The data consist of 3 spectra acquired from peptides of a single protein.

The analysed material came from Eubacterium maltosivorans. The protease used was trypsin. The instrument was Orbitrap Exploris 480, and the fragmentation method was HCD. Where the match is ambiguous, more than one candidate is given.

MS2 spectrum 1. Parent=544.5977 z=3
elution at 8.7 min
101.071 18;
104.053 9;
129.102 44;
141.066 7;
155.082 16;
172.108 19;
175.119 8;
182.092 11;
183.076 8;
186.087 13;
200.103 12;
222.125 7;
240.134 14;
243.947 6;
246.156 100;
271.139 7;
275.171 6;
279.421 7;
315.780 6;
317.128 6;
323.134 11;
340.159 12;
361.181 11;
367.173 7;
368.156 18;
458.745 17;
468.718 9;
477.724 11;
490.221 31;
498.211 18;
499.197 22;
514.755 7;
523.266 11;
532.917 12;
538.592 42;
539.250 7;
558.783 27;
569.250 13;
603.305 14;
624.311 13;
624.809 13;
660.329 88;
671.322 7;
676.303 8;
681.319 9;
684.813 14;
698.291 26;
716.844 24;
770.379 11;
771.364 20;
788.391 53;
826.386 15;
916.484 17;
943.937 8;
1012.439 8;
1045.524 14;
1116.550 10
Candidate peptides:
* QAANMAEKQGIEDAR (99%)
Peak assignments:
175.119,y1
246.156,y2
361.181,y3
490.221,y4
603.305,y5
660.329,y6
788.391,y7
916.484,y8
458.745,y8²⁺
1045.524,y9
523.266,y9²⁺
1116.550,y10
558.783,y10²⁺
624.311,y11²⁺
681.319,y12²⁺
716.844,y13²⁺
200.103,b2
271.139,b3
770.379,y7-H2O
771.364,y7-NH3
514.755,y9-NH3²⁺
182.092,b2-H2O
183.076,b2-NH3
367.173,b4-H2O
368.156,b4-NH3
498.211,b5-H2O
499.197,b5-NH3
569.250,b6-H2O
698.291,b7-H2O
826.386,b8-H2O
477.724,b9-H2O²⁺
1012.439,b10-NH3
684.813,b13-H2O²⁺
101.071,a1
172.108,a2
538.592,precursor-H2O³⁺
186.087,int AN
317.128,int ANM
104.053,immonium M
624.809,y11²⁺+i

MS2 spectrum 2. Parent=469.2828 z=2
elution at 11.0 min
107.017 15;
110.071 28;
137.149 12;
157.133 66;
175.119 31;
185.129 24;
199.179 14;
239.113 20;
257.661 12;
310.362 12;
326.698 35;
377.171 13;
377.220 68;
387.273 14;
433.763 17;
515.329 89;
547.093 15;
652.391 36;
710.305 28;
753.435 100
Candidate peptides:
* ALTHQLVR (99%)
Peak assignments:
175.119,y1
387.273,y3
515.329,y4
652.391,y5
326.698,y5²⁺
753.435,y6
377.220,y6²⁺
433.763,y7²⁺
185.129,b2
157.133,a2
239.113,int TH
110.071,immonium H

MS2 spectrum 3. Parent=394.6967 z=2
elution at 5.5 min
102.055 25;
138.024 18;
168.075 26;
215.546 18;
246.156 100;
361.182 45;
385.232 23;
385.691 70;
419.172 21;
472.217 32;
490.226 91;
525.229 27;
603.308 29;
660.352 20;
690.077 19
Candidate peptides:
* QGIEDAR (99%)
Peak assignments:
246.156,y2
361.182,y3
490.226,y4
603.308,y5
472.217,y4-H2O
168.075,b2-H2O
525.229,b5-H2O
385.691,precursor-H2O²⁺
102.055,immonium E

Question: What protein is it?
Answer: Flavin-dependent thymidylate synthase (thyX, A0A4P9C6U2).

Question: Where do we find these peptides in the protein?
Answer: ALTHQLVR (76-83), QAANMAEKQGIEDAR (155-169), QGIEDAR (163-169).

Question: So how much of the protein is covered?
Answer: That is 23 of 256 residues, so 9%.